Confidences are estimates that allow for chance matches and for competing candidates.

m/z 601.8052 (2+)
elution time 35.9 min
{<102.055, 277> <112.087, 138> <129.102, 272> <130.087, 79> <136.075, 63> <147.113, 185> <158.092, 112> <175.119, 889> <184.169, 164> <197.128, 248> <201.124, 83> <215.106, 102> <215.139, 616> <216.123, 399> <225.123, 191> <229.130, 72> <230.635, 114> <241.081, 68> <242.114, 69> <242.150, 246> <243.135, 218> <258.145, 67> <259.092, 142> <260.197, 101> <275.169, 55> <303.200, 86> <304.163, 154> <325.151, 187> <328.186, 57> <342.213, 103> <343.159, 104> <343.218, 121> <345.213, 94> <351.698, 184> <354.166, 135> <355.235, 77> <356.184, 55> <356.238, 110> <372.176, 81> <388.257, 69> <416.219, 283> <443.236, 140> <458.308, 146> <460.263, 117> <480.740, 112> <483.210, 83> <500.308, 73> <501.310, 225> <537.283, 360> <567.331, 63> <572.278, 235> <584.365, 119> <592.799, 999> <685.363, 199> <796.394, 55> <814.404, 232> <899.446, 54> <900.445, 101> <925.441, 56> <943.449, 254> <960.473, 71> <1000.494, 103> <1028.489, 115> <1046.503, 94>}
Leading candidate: ELEELERER
Certainty: 0.99
Competing matches: none close
Mods: none | Molecular formula: C49H83N15O20 | Calculated monoisotopic mass: 1201.5939 Da | Taxon: Homo sapiens | Residues whose order the peaks leave open: L5-E6
Matched peaks: 102.055 = a1, 112.087 = R-NH3 immonium, 158.092 = y1-NH3, 175.119 = y1, 215.139 = a2, 225.123 = b2-H2O, 241.081 = EE-H2O internal, 243.135 = b2, 259.092 = EE internal, 304.163 = y2, 351.698 = y5²⁺, 354.166 = b3-H2O, 372.176 = b3, 416.219 = y6²⁺, 443.236 = y3-NH3, 460.263 = y3, 480.740 = y7²⁺, 483.210 = b4-H2O, 537.283 = y8²⁺, 572.278 = y4-NH3, 592.799 = prec-H2O²⁺, 685.363 = y5-NH3, 814.404 = y6-NH3, 899.446 = b7, 943.449 = y7-NH3, 960.473 = y7, 1000.494 = a8, 1028.489 = b8

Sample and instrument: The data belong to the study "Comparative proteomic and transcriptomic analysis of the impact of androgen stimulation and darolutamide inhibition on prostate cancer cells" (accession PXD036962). The sample originates from Homo sapiens. Conditions of this sample: strain: VCaP; material: prostate cancer cell line. Protease: trypsin. MS/MS on Q Exactive Plus, fragmentation by HCD.